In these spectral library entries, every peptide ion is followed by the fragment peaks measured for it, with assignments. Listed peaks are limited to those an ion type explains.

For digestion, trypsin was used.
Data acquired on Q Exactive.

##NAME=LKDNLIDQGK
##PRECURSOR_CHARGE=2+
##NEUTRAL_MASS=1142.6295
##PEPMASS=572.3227
|mz|Height|Annotation|
|:-:|:-:|:-:|
|84.081|3010|immonium K-NH3|
|86.097|5336|immonium L/I|
|129.103|9999|y1-H2O|
|130.086|515|y1-NH3|
|147.113|746|y1|
|204.134|983|y2|
|242.186|587|b2|
|314.183|1014|y3-H2O|
|315.167|1921|y3-NH3|
|332.193|1542|y3|
|343.161|1363|internal DNL|
|357.213|635|b3|
|430.194|406|y4-NH3|
|447.220|2829|y4|
|560.304|2163|y5|
|584.340|644|b5|
|673.387|760|y6|
|787.431|1616|y7|
|885.432|485|y8-NH3|
|902.458|5532|y8|
|1030.557|2583|y9|
|1143.639|499|prec|
Confidence: 99%

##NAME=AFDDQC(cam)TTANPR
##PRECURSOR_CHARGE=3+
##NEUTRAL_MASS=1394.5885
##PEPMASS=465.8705
|mz|Height|Annotation|
|:-:|:-:|:-:|
|101.072|1831|immonium Q|
|120.081|9999|immonium F|
|133.043|1201|immonium C(cam)|
|175.119|2219|y1|
|191.118|7392|a2|
|219.113|1940|b2|
|231.061|1369|internal DD|
|255.145|2959|y2-NH3|
|272.172|3027|y2|
|334.139|893|b3|
|359.119|1174|internal DDQ|
|369.188|915|y3-NH3|
|386.215|2121|y3|
|457.252|6318|y4|
|558.300|9740|y5|
|659.347|4990|y6|
|819.376|1483|y7|
Confidence: 99%

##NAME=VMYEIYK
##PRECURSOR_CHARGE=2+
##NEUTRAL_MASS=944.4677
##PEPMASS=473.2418
|mz|Height|Annotation|
|:-:|:-:|:-:|
|72.082|9999|immonium V|
|84.081|1012|immonium K-NH3|
|86.097|9164|immonium L/I|
|104.054|1406|immonium M|
|129.102|2023|y1-H2O|
|136.076|2291|immonium Y|
|147.113|1960|y1|
|203.121|5947|a2|
|231.117|780|b2|
|265.118|986|internal YE-CO|
|267.117|998|internal MY-CO|
|292.166|593|y2-H2O|
|293.113|5131|internal YE|
|295.112|1258|internal MY|
|310.176|5117|y2|
|406.197|2013|internal YEI|
|423.260|1841|y3|
|424.154|2849|internal MYE|
|552.308|2342|y4|
|715.366|4411|y5|
|846.405|2129|y6|
Confidence: 99%

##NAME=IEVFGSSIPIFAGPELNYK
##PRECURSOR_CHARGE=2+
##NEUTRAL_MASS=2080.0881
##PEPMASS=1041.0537
|mz|Height|Annotation|
|:-:|:-:|:-:|
|183.150|373|internal IP-CO|
|211.144|421|internal IP|
|215.139|493|a2|
|229.118|247|internal EV|
|243.134|2254|b2|
|284.124|269|internal GPE|
|340.187|330|internal PEL|
|342.203|843|b3|
|358.213|281|internal PIF|
|424.219|370|y3|
|429.250|251|internal PIFA|
|537.304|544|y4|
|615.314|377|b6-H2O|
|702.345|352|b7-H2O|
|763.398|1579|y6|
|803.393|507|y7-NH3|
|820.421|3149|y7|
|891.458|1727|y8|
|1038.517|1872|y9|
|1230.646|308|y11-H2O|
|1231.649|321|y11-H2O isotope|
|1248.663|9999|y11|
|1361.743|373|y12|
|1592.827|576|y15|
Confidence: 99%

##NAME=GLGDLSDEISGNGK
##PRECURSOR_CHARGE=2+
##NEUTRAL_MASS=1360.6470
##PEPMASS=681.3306
|mz|Height|Annotation|
|:-:|:-:|:-:|
|129.103|2882|y1-H2O|
|130.086|1305|y1-NH3|
|143.118|6570|a2|
|147.113|1890|y1|
|171.113|3349|b2|
|258.145|1098|internal ISG|
|343.162|3541|b4|
|375.199|2225|y4|
|445.203|1509|y5-NH3|
|462.230|6273|y5|
|575.315|2551|y6|
|704.355|2068|y7|
|819.382|3653|y8|
|906.417|9999|y9|
|1019.501|2694|y10|
|1191.551|3686|y12|
Confidence: 99%